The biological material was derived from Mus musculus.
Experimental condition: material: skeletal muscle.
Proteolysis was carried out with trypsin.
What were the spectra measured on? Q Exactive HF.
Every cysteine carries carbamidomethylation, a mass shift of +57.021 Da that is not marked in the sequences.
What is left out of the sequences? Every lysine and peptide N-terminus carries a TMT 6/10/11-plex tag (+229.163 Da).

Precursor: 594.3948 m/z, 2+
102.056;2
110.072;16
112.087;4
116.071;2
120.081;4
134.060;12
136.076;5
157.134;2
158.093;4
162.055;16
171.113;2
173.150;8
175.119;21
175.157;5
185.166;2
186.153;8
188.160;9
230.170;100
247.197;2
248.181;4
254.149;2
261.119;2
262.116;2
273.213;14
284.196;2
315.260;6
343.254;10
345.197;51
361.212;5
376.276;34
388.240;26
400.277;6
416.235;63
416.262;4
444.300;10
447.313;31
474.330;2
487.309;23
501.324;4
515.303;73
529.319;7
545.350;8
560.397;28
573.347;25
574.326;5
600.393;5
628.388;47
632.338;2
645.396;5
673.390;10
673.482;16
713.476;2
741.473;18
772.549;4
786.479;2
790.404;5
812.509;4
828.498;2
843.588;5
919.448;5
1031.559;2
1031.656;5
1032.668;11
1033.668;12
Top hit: DAVILAK (prob. 99%)
Elemental formula: C49[13C]8H100N10[15N]2O14 | Theoretical neutral mass: 1186.7691 Da | Precursor mass error: +5.0 ppm | Matched intensity: 64% | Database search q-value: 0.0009 | Protein match: Myosin-binding protein C, fast-type (Mybpc2, Q5XKE0) | Protein positions: 64-70 | Organism: Mus musculus | Precursor neutral mass: 1186.775 Da
Fragment ions:
- 376.276: y1
- 447.313: y2
- 560.397: y3
- 673.482: y4
- 772.549: y5
- 843.588: y6
- 345.197: b1
- 416.235: b2
- 515.303: b3
- 628.388: b4
- 741.473: b5
- 812.509: b6
- 388.240: a2
- 487.309: a3
- 600.393: a4
- 713.476: a5
- 171.113: int AV
- 284.196: int AVI
- 230.170: intact tag
Likely co-fragmented peptide: MVGGVLVER (2+), giving y1 175.119, b4 574.326, b5 673.390, b6 786.479, y8 828.498